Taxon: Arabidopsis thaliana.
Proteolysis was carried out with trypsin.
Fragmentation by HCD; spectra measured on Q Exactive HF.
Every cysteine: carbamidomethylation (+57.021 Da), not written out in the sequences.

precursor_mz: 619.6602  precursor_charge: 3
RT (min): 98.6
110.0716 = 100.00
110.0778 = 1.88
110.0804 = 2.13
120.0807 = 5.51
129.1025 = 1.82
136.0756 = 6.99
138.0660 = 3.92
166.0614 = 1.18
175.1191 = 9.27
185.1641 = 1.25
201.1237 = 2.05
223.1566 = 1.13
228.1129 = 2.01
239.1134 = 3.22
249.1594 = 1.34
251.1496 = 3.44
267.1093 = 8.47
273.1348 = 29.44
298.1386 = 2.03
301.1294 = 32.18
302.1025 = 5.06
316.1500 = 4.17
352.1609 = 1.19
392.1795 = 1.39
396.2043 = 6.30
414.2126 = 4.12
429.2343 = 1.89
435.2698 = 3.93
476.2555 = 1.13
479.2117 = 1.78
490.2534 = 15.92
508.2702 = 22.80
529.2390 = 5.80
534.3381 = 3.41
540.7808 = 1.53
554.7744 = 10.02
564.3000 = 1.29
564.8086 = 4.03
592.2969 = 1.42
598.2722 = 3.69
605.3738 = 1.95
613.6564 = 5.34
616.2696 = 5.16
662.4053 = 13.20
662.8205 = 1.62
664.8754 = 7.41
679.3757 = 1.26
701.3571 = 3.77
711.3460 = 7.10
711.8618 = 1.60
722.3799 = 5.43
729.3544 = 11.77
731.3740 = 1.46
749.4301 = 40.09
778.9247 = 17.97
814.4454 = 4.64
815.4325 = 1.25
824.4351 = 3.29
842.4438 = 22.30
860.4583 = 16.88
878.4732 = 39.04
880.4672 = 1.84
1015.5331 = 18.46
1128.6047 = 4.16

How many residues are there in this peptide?
It has 16 residues.

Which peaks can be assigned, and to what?
175.12 (y1), 435.27 (y3), 534.34 (y4), 605.37 (y5), 662.41 (y6), 749.43 (y7), 878.47 (y8), 1015.53 (y9), 508.27 (y9^2), 1128.60 (y10), 564.81 (y10^2), 664.88 (y12^2), 722.38 (y13^2), 778.92 (y14^2), 860.46 (y15^2), 301.13 (b2), 414.21 (b3), 529.24 (b4), 616.27 (b5), 729.35 (b6), 842.44 (b7), 490.25 (b8^2), 554.77 (b9^2), 711.86 (b13^2), 396.20 (b3-H2O), 711.35 (b6-H2O), 824.44 (b7-H2O), 273.13 (a2), 701.36 (a6), 814.45 (a7), 613.66 (prec-H2O^3), 201.12 (internal SL), 223.16 (internal LH-CO), 239.11 (internal HE-CO), 251.15 (internal LH), 267.11 (internal HE), 298.14 (internal LDS-H2O), 316.15 (internal LDS), 392.18 (internal YLD), 429.23 (internal LDSL), 479.21 (internal YLDS), 110.07 (immonium H), 120.08 (immonium F), 136.08 (immonium Y)

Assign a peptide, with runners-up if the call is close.
HYLDSLLHESGAVLFR (firm, 99%)

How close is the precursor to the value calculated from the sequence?
m/z calculated: 619.6600. Resulting error: +0.4 ppm.

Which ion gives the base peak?
m/z 110.0716 represents immonium H, namely the immonium ion of histidine.

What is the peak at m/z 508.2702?
mz=508.2702; ion=y9^2; description=the last 9 residues (HESGAVLFR), charge 2+

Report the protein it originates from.
Clavaminate synthase-like protein At3g21360 (At3g21360, Q9LIG0), residues 52 to 67; it is shared, with other genes numbering 4.